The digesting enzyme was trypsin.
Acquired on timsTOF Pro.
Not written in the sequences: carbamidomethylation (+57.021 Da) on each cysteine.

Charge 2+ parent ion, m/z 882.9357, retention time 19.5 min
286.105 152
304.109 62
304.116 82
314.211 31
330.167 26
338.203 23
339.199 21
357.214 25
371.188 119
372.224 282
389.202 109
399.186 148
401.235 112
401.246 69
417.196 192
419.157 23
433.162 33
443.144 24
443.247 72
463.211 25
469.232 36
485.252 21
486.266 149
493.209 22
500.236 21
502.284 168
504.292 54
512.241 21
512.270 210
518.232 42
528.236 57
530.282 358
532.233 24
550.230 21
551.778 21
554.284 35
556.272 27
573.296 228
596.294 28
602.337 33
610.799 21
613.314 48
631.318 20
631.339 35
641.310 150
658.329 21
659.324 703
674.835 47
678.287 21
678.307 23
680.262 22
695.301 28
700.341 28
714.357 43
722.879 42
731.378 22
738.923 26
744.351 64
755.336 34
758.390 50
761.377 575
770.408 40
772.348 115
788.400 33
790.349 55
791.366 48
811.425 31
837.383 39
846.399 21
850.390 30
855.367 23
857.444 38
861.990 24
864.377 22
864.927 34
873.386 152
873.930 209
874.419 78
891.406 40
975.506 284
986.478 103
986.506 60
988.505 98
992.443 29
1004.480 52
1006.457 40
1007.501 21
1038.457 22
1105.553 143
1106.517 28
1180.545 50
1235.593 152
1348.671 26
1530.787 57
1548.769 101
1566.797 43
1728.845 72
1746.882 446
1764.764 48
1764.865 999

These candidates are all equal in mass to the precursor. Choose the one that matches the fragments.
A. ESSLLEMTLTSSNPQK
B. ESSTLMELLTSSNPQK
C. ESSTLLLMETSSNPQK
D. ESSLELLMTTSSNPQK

A = ESSLLEMTLTSSNPQK.

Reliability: very high
Marked peaks:
b3-H2O 286.105
b3 304.116
y3 372.224
a4 389.202
b4-H2O 399.186
int SSLL 401.235
b4 417.196
int SLLE 443.247
y4-NH3 469.232
y4 486.266
a5 502.284
b5-H2O 512.270
b5 530.282
y5-NH3 556.272
y5 573.296
b6-H2O 641.310
b6 659.324
y12++ 674.835
y13-NH3++ 722.879
y13++ 731.378
y7-NH3 744.351
y7 761.377
b7-H2O 772.348
y8-NH3 857.444
b8-H2O 873.386
precursor-H2O++ 873.930
precursor-NH3++ 874.419
b8 891.406
y9 975.506
b9-H2O 986.478
b9 1004.480
b10 1105.553
y11 1235.593
y12 1348.671
y14-H2O 1530.787
y14 1548.769
precursor 1764.865